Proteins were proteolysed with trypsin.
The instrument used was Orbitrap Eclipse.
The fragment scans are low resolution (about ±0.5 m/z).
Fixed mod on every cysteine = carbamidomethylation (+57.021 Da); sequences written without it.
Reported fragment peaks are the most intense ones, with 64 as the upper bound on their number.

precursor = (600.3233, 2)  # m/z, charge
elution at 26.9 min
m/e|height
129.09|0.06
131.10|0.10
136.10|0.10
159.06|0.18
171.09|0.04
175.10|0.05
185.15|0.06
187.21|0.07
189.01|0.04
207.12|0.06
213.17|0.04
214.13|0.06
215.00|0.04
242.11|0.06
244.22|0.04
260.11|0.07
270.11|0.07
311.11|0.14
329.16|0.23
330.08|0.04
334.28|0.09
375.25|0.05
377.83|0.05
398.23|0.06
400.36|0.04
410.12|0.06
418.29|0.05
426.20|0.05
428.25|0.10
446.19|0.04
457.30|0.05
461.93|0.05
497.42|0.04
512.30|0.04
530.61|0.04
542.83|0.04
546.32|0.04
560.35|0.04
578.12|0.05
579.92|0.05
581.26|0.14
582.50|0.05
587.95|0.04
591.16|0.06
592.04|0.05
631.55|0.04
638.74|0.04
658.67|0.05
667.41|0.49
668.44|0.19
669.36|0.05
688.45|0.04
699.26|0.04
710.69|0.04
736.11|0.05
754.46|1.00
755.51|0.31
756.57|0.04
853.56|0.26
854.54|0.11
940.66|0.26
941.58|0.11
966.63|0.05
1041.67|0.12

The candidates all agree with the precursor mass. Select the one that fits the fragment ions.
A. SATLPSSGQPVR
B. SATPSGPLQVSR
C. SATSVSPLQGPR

The answer is C. Matches among the b and y ions: 5 for A, 7 for B and 13 for C.

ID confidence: secure
Ions assigned:
m/z 175.10: y_1 +R
m/z 457.30: y_4 +QGP
m/z 667.41: y_6 +PL
m/z 334.28: y_6^2
m/z 754.46: y_7 +S
m/z 377.83: y_7^2
m/z 853.56: y_8 +V
m/z 940.66: y_9 +S
m/z 1041.67: y_10 +T
m/z 159.06: b_2 +SA
m/z 260.11: b_3 +T
m/z 446.19: b_5 +SV
m/z 242.11: b_3-H2O
m/z 428.25: b_5-H2O
m/z 131.10: a_2
m/z 418.29: a_5
m/z 329.16: b_4-H2O or y_3
m/z 668.44: y_6 isotope
m/z 755.51: y_7 isotope
m/z 854.54: y_8 isotope
m/z 941.58: y_9 isotope